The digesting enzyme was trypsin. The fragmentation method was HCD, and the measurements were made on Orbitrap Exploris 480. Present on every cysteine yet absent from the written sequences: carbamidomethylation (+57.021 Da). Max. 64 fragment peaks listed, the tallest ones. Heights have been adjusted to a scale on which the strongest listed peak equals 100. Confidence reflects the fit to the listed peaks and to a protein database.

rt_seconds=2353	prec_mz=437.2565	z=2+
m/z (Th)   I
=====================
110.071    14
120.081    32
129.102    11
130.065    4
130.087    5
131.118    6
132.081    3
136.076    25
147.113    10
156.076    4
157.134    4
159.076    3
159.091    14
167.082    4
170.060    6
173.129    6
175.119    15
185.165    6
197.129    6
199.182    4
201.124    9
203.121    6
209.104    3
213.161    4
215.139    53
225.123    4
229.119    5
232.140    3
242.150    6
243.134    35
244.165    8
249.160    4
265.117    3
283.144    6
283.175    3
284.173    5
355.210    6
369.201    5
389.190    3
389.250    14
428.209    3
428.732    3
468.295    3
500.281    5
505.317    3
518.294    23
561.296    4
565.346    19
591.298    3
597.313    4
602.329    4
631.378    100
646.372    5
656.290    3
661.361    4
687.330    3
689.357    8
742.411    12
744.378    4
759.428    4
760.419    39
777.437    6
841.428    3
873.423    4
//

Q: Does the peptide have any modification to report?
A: No, there is none to report.

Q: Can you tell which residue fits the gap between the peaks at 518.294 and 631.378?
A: The gap comes to 113.084. The residue that fits is leucine or isoleucine (L/I), residue mass 113.084.

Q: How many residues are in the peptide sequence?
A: A total of 7 residues.

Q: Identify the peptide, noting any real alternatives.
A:
* LELETLR - 0.95

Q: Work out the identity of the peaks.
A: [(175.119, "y1"), (215.139, "a2"), (225.123, "b2-H2O"), (243.134, "b2"), (389.250, "y3"), (500.281, "y4-H2O"), (518.294, "y4"), (631.378, "y5"), (742.411, "y6-H2O"), (760.419, "y6")]
Another precursor seems to contribute: LQMVEM(ox)PLAHK [z=3] - y1 147.113, b2 242.150, y2 284.173, y3 355.210, y4 468.295, y5 565.346, y7 841.428